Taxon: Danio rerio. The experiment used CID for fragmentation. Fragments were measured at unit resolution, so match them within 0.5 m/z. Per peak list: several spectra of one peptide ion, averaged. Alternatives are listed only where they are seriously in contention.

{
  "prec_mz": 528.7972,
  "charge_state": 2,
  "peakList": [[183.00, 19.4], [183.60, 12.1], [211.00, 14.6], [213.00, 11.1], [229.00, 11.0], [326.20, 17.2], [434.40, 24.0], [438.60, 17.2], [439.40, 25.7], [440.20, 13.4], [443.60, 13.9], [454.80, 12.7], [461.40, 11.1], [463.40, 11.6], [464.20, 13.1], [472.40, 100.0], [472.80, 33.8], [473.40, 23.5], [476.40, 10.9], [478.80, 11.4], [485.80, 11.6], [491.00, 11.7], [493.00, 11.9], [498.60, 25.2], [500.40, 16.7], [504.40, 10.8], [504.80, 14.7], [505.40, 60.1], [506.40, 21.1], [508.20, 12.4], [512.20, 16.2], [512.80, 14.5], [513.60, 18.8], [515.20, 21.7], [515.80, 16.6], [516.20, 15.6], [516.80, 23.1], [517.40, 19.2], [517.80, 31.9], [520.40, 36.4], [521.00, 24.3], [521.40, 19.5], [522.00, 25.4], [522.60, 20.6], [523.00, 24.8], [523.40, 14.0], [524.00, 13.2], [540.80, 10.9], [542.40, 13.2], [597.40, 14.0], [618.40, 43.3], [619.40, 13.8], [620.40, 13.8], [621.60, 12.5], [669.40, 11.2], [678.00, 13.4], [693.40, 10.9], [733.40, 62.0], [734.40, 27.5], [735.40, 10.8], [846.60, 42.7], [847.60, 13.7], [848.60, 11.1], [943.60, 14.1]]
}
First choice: LPIDIAMQR [0.99]
Theoretical neutral mass: 1055.5798 Da; Matched intensity: 34%; Bond coverage: 6 of 8; Order not shown by the fragments: M7-R9
Labelled peaks: 434.40 (y3), 505.40 (y4), 618.40 (y5), 733.40 (y6), 846.60 (y7), 943.60 (y8), 472.40 (y8 2+), 439.40 (b4), 506.40 (y4 M+1), 619.40 (y5 M+1), 734.40 (y6 M+1), 847.60 (y7 M+1)